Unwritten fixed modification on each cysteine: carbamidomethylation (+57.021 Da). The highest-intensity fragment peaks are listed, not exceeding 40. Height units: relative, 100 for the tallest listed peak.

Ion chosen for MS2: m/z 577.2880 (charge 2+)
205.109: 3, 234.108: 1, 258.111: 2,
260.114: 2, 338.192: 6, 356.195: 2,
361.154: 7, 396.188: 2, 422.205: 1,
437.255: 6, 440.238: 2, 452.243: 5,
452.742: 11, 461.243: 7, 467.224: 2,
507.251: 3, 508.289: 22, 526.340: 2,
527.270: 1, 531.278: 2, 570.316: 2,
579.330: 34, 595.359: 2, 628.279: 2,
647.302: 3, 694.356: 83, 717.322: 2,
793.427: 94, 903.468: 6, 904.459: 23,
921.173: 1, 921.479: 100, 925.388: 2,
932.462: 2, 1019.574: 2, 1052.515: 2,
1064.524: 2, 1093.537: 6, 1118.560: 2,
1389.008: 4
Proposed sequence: TMQVDAAVYR [confident]
Formula: C49H80N14O16S
Calculated mass: 1152.5597 Da
Error: +1.5 ppm
Explained intensity: 85%
Backbone bonds with an ion: 7 of 9
Residues whose order the peaks leave open: V8-R10
Peak annotations: 258.111 [internal-DAA], 361.154 [b3], 437.255 [y3], 452.243 [y8-18(2+)], 461.243 [y8(2+)], 508.289 [y4], 579.330 [y5], 628.279 [b6-18], 694.356 [y6], 717.322 [b7], 793.427 [y7], 903.468 [y8-18], 904.459 [y8-17], 921.479 [y8], 1052.515 [y9]

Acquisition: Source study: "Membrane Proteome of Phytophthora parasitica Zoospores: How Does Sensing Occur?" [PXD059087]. Sample origin: Phytophthora nicotianae. Recorded for this sample: material: zoospore flagella membrane fraction; time: zoospore stage; medium: V8 liquid medium, then 2% water agar for 7 days, zoospores released in water; extract: membrane-enriched (Mem-PER), SDS-PAGE gel band in-gel tryptic digest. Proteins were cut into peptides with trypsin. The mass spectrometer was timsTOF Pro.